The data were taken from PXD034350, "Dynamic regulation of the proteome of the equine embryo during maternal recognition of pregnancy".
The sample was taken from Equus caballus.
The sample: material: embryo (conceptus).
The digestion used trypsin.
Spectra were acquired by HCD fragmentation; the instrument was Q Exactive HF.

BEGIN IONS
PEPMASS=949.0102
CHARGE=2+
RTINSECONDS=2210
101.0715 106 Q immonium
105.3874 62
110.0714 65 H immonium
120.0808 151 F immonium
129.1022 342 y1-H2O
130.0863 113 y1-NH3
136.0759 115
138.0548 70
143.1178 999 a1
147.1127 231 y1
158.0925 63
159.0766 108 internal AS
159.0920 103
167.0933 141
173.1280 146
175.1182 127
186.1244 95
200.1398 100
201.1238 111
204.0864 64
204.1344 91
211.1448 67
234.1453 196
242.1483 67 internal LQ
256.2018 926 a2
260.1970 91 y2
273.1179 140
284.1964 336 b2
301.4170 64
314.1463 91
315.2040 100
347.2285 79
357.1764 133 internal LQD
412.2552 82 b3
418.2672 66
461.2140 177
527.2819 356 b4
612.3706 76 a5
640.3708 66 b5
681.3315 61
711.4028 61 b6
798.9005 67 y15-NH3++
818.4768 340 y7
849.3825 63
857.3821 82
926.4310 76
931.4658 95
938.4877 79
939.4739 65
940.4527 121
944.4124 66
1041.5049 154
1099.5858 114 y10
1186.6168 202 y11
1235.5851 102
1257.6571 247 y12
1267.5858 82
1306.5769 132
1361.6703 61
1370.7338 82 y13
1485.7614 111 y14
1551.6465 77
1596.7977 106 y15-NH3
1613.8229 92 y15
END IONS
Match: (cam)-ILQDIASGSHPFSQVLK
Confidence: 70%
Precursor neutral mass: 1896.006 Da